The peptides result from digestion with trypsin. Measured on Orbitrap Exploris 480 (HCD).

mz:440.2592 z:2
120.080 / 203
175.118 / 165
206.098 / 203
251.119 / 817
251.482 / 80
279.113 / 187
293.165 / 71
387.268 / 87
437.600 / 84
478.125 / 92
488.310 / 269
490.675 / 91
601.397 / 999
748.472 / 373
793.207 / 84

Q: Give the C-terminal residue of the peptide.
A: Arginine (R)

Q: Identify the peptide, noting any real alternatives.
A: MFLTVLR
Confidence in the match: 99%
Other possibilities: none close

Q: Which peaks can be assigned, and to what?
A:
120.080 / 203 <F immonium>
175.118 / 165 <y1+>
206.098 / 203 <n/a>
251.119 / 817 <a2+>
251.482 / 80 <n/a>
279.113 / 187 <b2+>
293.165 / 71 <n/a>
387.268 / 87 <y3+>
437.600 / 84 <n/a>
478.125 / 92 <n/a>
488.310 / 269 <y4+>
490.675 / 91 <n/a>
601.397 / 999 <y5+>
748.472 / 373 <y6+>
793.207 / 84 <n/a>